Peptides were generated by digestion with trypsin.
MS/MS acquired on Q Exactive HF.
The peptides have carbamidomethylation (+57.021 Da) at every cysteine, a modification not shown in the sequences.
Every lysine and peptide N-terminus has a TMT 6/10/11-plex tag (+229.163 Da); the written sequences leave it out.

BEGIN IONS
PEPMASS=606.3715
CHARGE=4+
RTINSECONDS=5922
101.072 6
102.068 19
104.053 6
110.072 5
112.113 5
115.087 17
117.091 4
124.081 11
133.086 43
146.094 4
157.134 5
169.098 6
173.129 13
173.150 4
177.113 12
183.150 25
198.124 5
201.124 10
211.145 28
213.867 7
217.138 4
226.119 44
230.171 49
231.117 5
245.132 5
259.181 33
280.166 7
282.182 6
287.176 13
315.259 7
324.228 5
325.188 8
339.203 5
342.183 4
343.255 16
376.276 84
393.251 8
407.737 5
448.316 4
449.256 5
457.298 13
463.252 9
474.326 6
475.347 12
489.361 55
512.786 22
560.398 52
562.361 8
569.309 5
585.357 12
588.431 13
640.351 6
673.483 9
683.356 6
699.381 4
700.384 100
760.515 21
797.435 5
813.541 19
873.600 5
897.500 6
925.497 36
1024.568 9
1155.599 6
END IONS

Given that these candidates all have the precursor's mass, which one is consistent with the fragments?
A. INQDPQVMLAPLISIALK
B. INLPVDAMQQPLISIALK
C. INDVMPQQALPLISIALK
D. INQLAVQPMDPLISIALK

Final answer: A, INQDPQVMLAPLISIALK. Matched fragment ions of the b and y series: 14 for A, 8 for B, 9 for C and 9 for D.

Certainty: 0.99
What each peak is: 101.072 immonium Q, 104.053 immonium M, 169.098 int. AP, 173.129 int. IS-CO, 183.150 int. PL-CO, 198.124 int. PQ-CO, 201.124 int. IS, 211.145 int. PL, 217.138 int. ML-CO, 226.119 int. PQ, 230.171 cleaved tag, 231.117 int. VM, 245.132 int. ML, 282.182 int. LAP, 315.259 a1, 324.228 int. PLI, 325.188 int. PQV, 343.255 b1, 376.276 y1, 457.298 b2, 489.361 y2, 560.398 y3, 569.309 int. PQVML, 585.357 b3, 640.351 int. PQVMLA, 673.483 y4, 683.356 b4-NH3, 700.384 b4, 760.515 y5, 797.435 b5, 873.600 y6, 897.500 a6, 925.497 b6, 1024.568 b7, 1155.599 b8